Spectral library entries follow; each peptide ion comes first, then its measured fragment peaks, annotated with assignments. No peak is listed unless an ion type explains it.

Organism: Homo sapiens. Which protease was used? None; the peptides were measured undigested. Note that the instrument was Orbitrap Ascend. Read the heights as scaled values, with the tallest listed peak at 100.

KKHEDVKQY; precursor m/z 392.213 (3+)
mz 110.071 intensity 30 (imm(H))
mz 129.102 intensity 100 (b2++)
mz 136.076 intensity 96 (imm(Y))
mz 182.082 intensity 37 (y1)
mz 240.171 intensity 9 (b2-NH3)
mz 257.197 intensity 8 (b2)
mz 292.130 intensity 16 (y2-H2O)
mz 293.113 intensity 15 (y2-NH3)
mz 310.141 intensity 8 (y2)
mz 311.154 intensity 11 (b5-NH3++)
mz 438.234 intensity 10 (y3)
mz 488.771 intensity 13 (b8-NH3++)
mz 497.284 intensity 8 (b8++)
mz 638.329 intensity 7 (b5)
mz 720.361 intensity 13 (b6-NH3)
mz 737.392 intensity 22 (b6)
Confidence: 0.99

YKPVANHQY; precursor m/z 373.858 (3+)
mz 110.071 intensity 16 (imm(H))
mz 136.076 intensity 100 (imm(Y))
mz 182.081 intensity 16 (y1)
mz 275.140 intensity 6 (b2-NH3)
mz 292.130 intensity 8 (y2-H2O)
mz 292.165 intensity 5 (b2)
mz 293.114 intensity 5 (y2-NH3)
mz 323.146 intensity 7 (int ANH)
mz 380.167 intensity 4 (int NHQ)
mz 447.199 intensity 4 (y3)
mz 519.269 intensity 8 (int PVANH)
mz 544.215 intensity 12 (y4-NH3)
mz 561.243 intensity 5 (y4)
mz 615.253 intensity 18 (y5-NH3)
mz 632.278 intensity 5 (y5)
mz 647.328 intensity 6 (int PVANHQ)
mz 811.377 intensity 10 (y7-NH3)
mz 939.466 intensity 7 (y8-NH3)
Confidence: 0.99

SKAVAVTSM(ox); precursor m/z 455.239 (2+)
mz 143.118 intensity 5 (int AV-CO)
mz 166.053 intensity 100 (y1)
mz 171.113 intensity 8 (int AV)
mz 189.087 intensity 21 (y2-CH4SO)
mz 199.108 intensity 4 (b2-NH3)
mz 216.134 intensity 21 (b2)
mz 235.075 intensity 15 (y2-H2O)
mz 242.150 intensity 11 (int AVA)
mz 253.085 intensity 100 (y2)
mz 269.161 intensity 9 (b3-H2O)
mz 272.158 intensity 3 (int AVT)
mz 287.172 intensity 9 (b3)
mz 299.208 intensity 5 (int KAV)
mz 336.123 intensity 14 (y3-H2O)
mz 341.218 intensity 9 (int AVAV)
mz 354.133 intensity 58 (y3)
mz 358.246 intensity 7 (a4)
mz 370.245 intensity 5 (int KAVA)
mz 386.240 intensity 25 (b4)
mz 453.202 intensity 8 (y4)
mz 457.277 intensity 29 (b5)
mz 506.225 intensity 5 (y5-H2O)
mz 524.239 intensity 8 (y5)
mz 528.349 intensity 9 (a6)
mz 556.345 intensity 43 (b6)
mz 639.380 intensity 12 (b7-H2O)
mz 657.391 intensity 8 (b7)
mz 744.422 intensity 6 (b8)
Confidence: 0.99

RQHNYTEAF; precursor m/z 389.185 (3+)
mz 110.071 intensity 12 (imm(H))
mz 120.081 intensity 100 (imm(F))
mz 136.076 intensity 91 (imm(Y))
mz 166.086 intensity 42 (y1)
mz 247.108 intensity 3 (int YT-H2O)
mz 265.118 intensity 4 (int YT)
mz 285.167 intensity 5 (b2)
mz 422.225 intensity 17 (b3)
mz 456.210 intensity 9 (b7-H2O++)
mz 536.269 intensity 64 (b4)
mz 671.336 intensity 43 (a5)
mz 699.333 intensity 48 (b5)
mz 782.368 intensity 71 (b6-H2O)
mz 800.381 intensity 22 (b6)
mz 929.421 intensity 18 (b7)
Confidence: 0.99